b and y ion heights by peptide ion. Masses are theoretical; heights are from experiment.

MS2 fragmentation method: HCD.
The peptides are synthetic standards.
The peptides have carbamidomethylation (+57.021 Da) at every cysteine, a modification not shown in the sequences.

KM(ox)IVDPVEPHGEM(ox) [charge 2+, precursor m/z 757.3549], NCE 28
166.053  100 = y1
276.138  18 = b2
295.096  25 = y2
352.117  12 = y3
389.222  10 = b3
488.290  14 = b4
489.176  12 = y4
581.800  9 = b10++
586.229  76 = y5
603.317  53 = b5
610.311  6 = b11++
674.832  19 = b12++
700.370  10 = b6
715.272  11 = y6
799.438  9 = b7
911.393  72 = y8
928.481  29 = b8
1026.420  30 = y9
1125.488  18 = y10
1238.572  12 = y11

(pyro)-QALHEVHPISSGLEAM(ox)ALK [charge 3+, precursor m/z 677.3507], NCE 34
147.113  34 = y1
183.076  3 = b2
260.197  20 = y2
331.234  15 = y3
399.698  45 = b7++
433.219  38 = b4
448.225  20 = b8++
468.247  2 = y9++
478.269  8 = y4
504.767  15 = b9++
548.283  9 = b10++
549.307  14 = y5
562.262  80 = b5
591.799  2 = b11++
616.831  10 = y12++
620.309  26 = b12++
661.330  89 = b6
676.852  31 = b13++
678.349  13 = y6
685.361  4 = y13++
741.373  40 = b14++
776.891  30 = b15++
791.433  6 = y7
798.389  100 = b7
848.455  12 = y8
850.409  5 = b16++
867.946  4 = y16++
895.442  4 = b8
935.487  13 = y9
1008.526  5 = b9
1022.519  50 = y10
1135.603  7 = y11
1232.656  8 = y12
1239.612  3 = b12
1352.696  3 = b13
1481.738  2 = b14

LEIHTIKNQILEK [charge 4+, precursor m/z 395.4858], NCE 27
147.113  65 = y1
243.134  45 = b2
247.142  5 = b4++
276.155  27 = y2
297.666  5 = b5++
372.716  2 = y6++
389.239  75 = y3
408.575  100 = y10+++
436.764  27 = y7++
446.270  52 = y11+++
478.277  20 = b12+++
489.284  75 = y12+++
493.306  20 = y8++
502.324  35 = y4
539.306  18 = b9++
543.830  80 = y9++
594.325  12 = b5
595.848  12 = b10++
612.359  60 = y10++
630.382  20 = y5
668.901  2 = y11++
707.409  8 = b6
744.425  27 = y6
872.520  18 = y7
985.604  5 = y8
1077.605  2 = b9

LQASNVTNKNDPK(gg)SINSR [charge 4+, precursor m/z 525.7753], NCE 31
175.119  2 = y1
242.150  28 = b2
262.151  3 = y2
313.187  5 = b3
376.194  13 = y3
409.728  2 = y6++
458.254  100 = y7++
489.278  13 = y4
496.590  1 = y12+++
514.262  5 = b5
515.767  3 = y8++
567.627  2 = y14+++
576.310  50 = y5
593.297  7 = b11++
596.638  3 = y15+++
613.330  4 = b6
620.317  7 = y16+++
636.836  6 = y10++
641.823  2 = b12++
663.003  2 = y17+++
693.858  14 = y11++
744.382  36 = y12++
793.916  9 = y13++
818.448  4 = y6
850.937  5 = y14++
894.453  5 = y15++
915.501  11 = y7
1030.528  2 = y8
1144.571  2 = y9
1185.586  2 = b11

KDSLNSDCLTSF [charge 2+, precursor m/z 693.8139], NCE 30
166.086  64 = y1
244.129  8 = b2
253.118  100 = y2
331.161  4 = b3
354.166  13 = y3
380.677  4 = b7++
444.245  8 = b4
460.693  5 = b8++
517.235  4 = b9++
558.288  9 = b5
567.758  19 = b10++
611.274  2 = b11++
645.320  6 = b6
760.347  20 = b7
920.378  32 = b8
1033.462  35 = b9
1134.510  25 = b10
1221.542  4 = b11

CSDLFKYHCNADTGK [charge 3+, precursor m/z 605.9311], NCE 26
147.113  12 = y1
204.134  8 = y2
248.070  13 = b2
305.182  30 = y3
363.097  17 = b3
383.163  4 = y7++
451.693  7 = y8++
476.181  4 = b4
491.246  2 = y5
526.237  3 = b8++
533.225  4 = y9++
597.272  45 = y10++
605.289  100 = y6
663.274  4 = b10++
670.806  29 = y11++
727.348  18 = y12++
756.306  39 = b12++
765.320  17 = y7
784.862  55 = y13++
828.378  30 = y14++
902.378  4 = y8
1065.442  4 = y9

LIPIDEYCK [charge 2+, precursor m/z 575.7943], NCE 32
147.113  4 = y1
227.175  12 = b2
307.143  14 = y2
462.710  100 = y7++
470.207  13 = y3
599.249  12 = y4
714.276  66 = y5
827.360  31 = y6
924.413  77 = y7

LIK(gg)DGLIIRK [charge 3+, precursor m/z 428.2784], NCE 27
147.113  11 = y1
208.653  3 = y3++
227.175  13 = b2
265.195  13 = y4++
303.214  9 = y2
350.247  10 = y6++
407.761  9 = y7++
416.298  64 = y3
528.830  100 = y8++
529.382  36 = y4
584.340  4 = b4
585.372  62 = y9++
641.362  9 = b5
699.488  14 = y6
754.446  19 = b6
814.515  19 = y7

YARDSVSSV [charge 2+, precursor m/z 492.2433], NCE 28
118.086  40 = y1
205.118  80 = y2
235.108  2 = b2
292.150  17 = y3
346.672  2 = b6++
390.188  8 = b7++
391.209  3 = b3
433.704  5 = b8++
506.236  3 = b4
593.278  15 = y6
692.336  96 = b6
779.368  100 = b7
820.416  6 = y8
866.400  65 = b8

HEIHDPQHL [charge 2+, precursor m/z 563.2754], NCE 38
267.109  92 = b2
269.161  100 = y2
373.683  12 = y6++
380.193  42 = b3
429.199  15 = b7++
494.272  38 = y4
632.279  61 = b5
746.358  19 = y6
857.390  24 = b7

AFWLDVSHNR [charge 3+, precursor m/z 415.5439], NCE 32
175.119  12 = y1
213.614  6 = y3++
219.113  11 = b2
257.130  10 = y4++
289.162  15 = y2
306.664  9 = y5++
364.178  13 = y6++
420.720  21 = y7++
426.221  20 = y3
513.253  62 = y4
513.759  6 = y8++
612.321  53 = y5
727.348  100 = y6
732.372  5 = b6
840.432  41 = y7

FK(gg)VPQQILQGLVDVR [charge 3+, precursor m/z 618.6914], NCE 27
175.119  3 = y1
274.187  31 = y2
293.671  1 = b4++
357.700  17 = b5++
389.214  12 = y3
390.214  10 = b2
393.727  5 = y7++
421.730  63 = b6++
450.269  9 = y8++
478.272  41 = b7++
488.283  17 = y4
489.282  34 = b3
506.811  2 = y9++
534.814  10 = b8++
586.335  1 = b4
598.843  5 = b9++
601.367  13 = y5
627.354  8 = b10++
658.388  100 = y6
683.396  11 = y12++
683.896  11 = b11++
714.393  20 = b5
732.930  6 = y13++
733.430  4 = b12++
786.447  95 = y7
842.452  62 = b6
899.531  75 = y8
955.536  30 = b7
1012.615  13 = y9
1068.620  11 = b8
1140.674  4 = y10
1253.700  2 = b10

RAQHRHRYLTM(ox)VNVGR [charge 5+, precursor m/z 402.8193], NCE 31
166.108  2 = y3++
175.119  27 = y1
232.140  56 = y2
314.846  4 = b7+++
325.186  3 = b5++
331.209  50 = y3
356.204  2 = b3
393.715  7 = b6++
406.895  19 = b9+++
440.578  100 = b10+++
445.252  33 = y4
453.247  3 = y8++
471.766  2 = b7++
489.590  61 = b11+++
493.263  2 = b4
522.613  5 = b12+++
544.320  3 = y5
553.297  1 = b8++
560.627  9 = b13+++
609.839  1 = b9++
660.363  2 = b10++
733.881  2 = b11++